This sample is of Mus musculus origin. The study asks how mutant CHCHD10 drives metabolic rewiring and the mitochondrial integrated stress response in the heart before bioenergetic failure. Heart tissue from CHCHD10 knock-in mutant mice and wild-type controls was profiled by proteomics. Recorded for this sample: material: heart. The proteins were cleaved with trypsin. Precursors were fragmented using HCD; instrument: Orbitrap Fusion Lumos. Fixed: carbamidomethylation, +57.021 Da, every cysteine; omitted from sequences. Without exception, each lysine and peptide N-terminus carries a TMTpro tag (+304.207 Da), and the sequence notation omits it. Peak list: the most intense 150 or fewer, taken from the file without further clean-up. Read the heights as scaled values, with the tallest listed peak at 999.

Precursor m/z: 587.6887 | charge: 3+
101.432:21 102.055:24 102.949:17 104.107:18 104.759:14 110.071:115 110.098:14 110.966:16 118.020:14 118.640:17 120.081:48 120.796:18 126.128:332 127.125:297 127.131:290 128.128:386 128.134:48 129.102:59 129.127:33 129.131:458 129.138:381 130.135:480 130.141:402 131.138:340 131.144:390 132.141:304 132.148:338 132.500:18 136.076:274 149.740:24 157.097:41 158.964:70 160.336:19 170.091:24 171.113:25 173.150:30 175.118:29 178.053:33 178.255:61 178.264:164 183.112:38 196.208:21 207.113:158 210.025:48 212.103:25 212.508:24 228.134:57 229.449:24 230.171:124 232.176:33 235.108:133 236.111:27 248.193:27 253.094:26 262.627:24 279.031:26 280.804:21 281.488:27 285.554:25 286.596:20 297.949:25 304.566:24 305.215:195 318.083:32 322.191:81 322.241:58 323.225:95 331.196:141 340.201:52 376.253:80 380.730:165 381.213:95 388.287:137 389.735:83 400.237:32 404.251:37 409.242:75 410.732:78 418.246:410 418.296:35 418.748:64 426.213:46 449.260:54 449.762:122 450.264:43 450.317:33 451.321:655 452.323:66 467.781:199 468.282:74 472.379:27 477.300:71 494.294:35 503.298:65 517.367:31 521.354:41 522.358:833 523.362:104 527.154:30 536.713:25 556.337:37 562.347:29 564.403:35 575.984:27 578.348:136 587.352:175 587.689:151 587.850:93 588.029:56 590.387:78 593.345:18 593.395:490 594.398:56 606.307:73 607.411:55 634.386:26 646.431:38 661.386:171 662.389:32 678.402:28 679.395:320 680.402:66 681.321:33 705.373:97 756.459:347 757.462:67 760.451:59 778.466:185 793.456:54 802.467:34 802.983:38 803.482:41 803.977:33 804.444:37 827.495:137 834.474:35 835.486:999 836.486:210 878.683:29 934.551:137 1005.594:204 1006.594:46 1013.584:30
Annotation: y1+ 451.32, y2+ 522.36, y3+ 593.40, y4+ 756.46, y5+ 827.50, b1+ 376.25, b2+ 477.30, b3+ 578.35, b4+ 679.40, b5+ 778.47, b6+ 835.49, b7+ 934.55, b8+ 1005.59, b4-H2O+ 661.39, b5-H2O+ 760.45, prec+++ 587.69, internal VG-CO 129.10, internal VG 157.10, internal VA 171.11, internal AY-CO 207.11, internal GVA 228.13, internal AY 235.11, imm(Y) 136.08, whole tag 305.22, reporter 126.13, reporter 127.13, reporter 127.13, reporter 128.13, reporter 128.13, reporter 129.13, reporter 129.13, reporter 129.14, reporter 130.14, reporter 130.14, reporter 131.14, reporter 131.14, reporter 132.14, reporter 132.15, internal AY isotope 236.11, y1+ isotope 452.32, y2+ isotope 523.36, prec+++ isotope 588.03, y3+ isotope 594.40, b4-H2O+ isotope 662.39, b4+ isotope 680.40, y4+ isotope 757.46, b6+ isotope 836.49, b8+ isotope 1006.59
Hits:
1) ATTTVGVAYAAK | 0.99
Molecular formula: C67[13C]14H135N15[15N]4O23; Calculated mass: 1760.0329 Da; Error: +6.4 ppm; Matched intensity: 69%; From protein: Cytochrome b-c1 complex subunit Rieske, mitochondrial (Uqcrfs1, Q9CR68); Location: 119-130; Neutral mass: 1760.044 Da; Termini: one end was not made by the enzyme; Order not fixed by the main ion series: none